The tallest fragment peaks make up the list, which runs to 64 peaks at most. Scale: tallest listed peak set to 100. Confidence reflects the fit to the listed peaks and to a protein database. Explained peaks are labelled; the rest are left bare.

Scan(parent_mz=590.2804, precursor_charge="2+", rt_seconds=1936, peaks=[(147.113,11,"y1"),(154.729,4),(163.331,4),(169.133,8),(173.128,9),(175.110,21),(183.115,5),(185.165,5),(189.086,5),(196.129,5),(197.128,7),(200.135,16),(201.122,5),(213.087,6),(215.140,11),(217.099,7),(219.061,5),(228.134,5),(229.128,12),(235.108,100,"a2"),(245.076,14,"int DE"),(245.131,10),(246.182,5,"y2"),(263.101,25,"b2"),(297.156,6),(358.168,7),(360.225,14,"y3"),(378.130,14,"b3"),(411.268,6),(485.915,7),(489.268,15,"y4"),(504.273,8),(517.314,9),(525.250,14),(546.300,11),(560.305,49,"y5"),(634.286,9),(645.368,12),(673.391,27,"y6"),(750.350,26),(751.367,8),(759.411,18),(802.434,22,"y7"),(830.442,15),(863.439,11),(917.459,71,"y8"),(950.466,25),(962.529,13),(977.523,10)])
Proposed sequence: DFDELAENVK (0.99)
Modified residues: none; Elemental formula: C51H78N12O20; Monoisotopic mass: 1178.5455 Da
Probable second peptide in the scan: SLFAGGVAGGVSR, charge 2, m/z 589.32; its peaks: 201.122 -> b2, 546.300 -> y6, 645.368 -> y7, 759.411 -> y9, 977.523 -> y11

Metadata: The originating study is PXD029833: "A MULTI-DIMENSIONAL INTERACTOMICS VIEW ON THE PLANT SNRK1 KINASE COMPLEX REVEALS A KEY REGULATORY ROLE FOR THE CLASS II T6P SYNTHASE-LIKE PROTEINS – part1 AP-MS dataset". Sampled organism(s): Arabidopsis thaliana. Proteolysis was carried out with trypsin.